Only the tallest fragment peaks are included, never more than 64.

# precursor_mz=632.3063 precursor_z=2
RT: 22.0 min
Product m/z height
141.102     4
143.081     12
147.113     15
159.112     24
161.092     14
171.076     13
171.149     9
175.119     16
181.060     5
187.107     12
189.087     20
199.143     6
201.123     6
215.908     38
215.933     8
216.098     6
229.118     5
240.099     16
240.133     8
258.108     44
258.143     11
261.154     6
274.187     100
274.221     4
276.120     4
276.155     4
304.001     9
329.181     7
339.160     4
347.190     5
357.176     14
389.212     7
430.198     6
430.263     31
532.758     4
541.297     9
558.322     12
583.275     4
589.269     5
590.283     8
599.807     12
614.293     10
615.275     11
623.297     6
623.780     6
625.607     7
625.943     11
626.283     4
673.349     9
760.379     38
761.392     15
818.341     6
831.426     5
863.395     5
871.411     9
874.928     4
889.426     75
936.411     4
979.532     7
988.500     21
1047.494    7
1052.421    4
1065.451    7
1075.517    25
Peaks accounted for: y1 147.113, internal-SV-28 159.112, a2 161.092, b2-18 171.076, internal-SV 187.107, b2 189.087, internal-VE-28 201.123, internal-VE 229.118, b3-18 258.108, b3 276.120, b4-18 357.176, y4 430.263, y5-17 541.297, y5 558.322, prec-18^2 623.297, y6 673.349, y7 760.379, y8-18 871.411, y8 889.426, y9 988.500, y10 1075.517
Rank 1: STSVESDQPSVK
Certainty: 99%
Monoisotopic mass: 1262.5990 Da
Precursor mass error: -0.8 ppm
Intensity explained: 49%
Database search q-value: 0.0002
Protein match: GRIP and coiled-coil domain containing 2 (GCC2, E1BB16)
Protein's organism: Bos taurus
Measured neutral mass: 1262.598 Da

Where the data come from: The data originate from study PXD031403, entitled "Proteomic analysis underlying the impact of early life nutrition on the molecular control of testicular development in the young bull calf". Derived from Bos taurus. Recorded for this sample: material: testes parenchyma. The enzyme used for digestion was trypsin. Instrument = Q Exactive; fragmentation = HCD.